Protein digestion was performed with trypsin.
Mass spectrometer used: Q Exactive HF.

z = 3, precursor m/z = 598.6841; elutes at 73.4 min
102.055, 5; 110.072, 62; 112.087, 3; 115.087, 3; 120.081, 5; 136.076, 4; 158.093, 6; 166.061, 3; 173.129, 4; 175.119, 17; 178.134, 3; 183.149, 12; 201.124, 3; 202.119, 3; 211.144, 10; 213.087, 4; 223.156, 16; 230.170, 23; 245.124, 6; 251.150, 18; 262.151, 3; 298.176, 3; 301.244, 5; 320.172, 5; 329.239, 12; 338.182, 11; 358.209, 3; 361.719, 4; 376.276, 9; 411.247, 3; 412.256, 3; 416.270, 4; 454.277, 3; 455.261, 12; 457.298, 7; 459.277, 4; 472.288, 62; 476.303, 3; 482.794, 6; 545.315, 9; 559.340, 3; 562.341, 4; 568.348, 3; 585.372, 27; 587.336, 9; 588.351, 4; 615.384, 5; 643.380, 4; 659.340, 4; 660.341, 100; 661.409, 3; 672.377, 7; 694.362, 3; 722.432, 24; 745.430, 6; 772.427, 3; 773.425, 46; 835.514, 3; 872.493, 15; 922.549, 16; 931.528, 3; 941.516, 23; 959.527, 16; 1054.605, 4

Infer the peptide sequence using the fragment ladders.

Given a precursor m/z of 598.6841 and a charge of 3+, the neutral mass equals 1793.030 Da.

y ladder, read from the C-terminal end, beginning with water plus a proton (19.018):
y1 175.119: +156.101 = R
y2 262.151: +87.032 = S
y4 472.288: +210.137 = possibly L/I + P (order not shown)
y5 585.372: +113.084 = L/I
y6 722.432: +137.060 = H
y7 835.514: +113.082 = L/I
y8 922.549: +87.035 = S
End of the y ladder to MH+: 871.49 = a gap, left open

The b ladder begins at 1.007 (a proton) and is read from the N-terminus:
b1 329.239: +328.232 = V with the terminal +229.16
b2 416.270: +87.031 = S
b3 545.315: +129.045 = E
b4 660.341: +115.026 = D
b5 773.425: +113.084 = L/I
b6 872.493: +99.068 = V
b7 959.527: +87.034 = S

Sequence with mass gaps: [+229.1629]-VSEDLVSLHL[gap 210.137]SR. L stands for leucine or isoleucine, which have the same mass.

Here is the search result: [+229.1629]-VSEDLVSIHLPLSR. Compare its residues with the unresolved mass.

PL weighs 210.137, for the gap of 210.137.
Its calculated mass is 1793.025 Da, and the precursor gives 1793.030.

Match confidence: 99%
Marked peaks: 102.055 (imm E), 110.072 (imm H), 112.087 (imm R-NH3), 158.093 (y1-NH3), 173.129 (int. SI-CO), 175.119 (y1), 183.149 (int. LP-CO), 201.124 (int. SI), 211.144 (int. LP), 223.156 (int. IH-CO), 230.170 (tag ion), 245.124 (y2-NH3), 251.150 (int. IH), 262.151 (y2), 298.176 (int. PLS), 301.244 (a1), 320.172 (int. SIH-H2O), 329.239 (b1), 338.182 (int. SIH), 358.209 (y3-NH3), 361.719 (y6^2+), 416.270 (b2), 454.277 (y4-H2O), 455.261 (y4-NH3), 472.288 (y4), 545.315 (b3), 559.340 (y10-NH3^2+), 568.348 (y5-NH3), 585.372 (y5), 660.341 (b4), 722.432 (y6), 745.430 (a5), 773.425 (b5), 835.514 (y7), 872.493 (b6), 922.549 (y8), 931.528 (a7), 941.516 (b7-H2O), 959.527 (b7), 1054.605 (b8-H2O)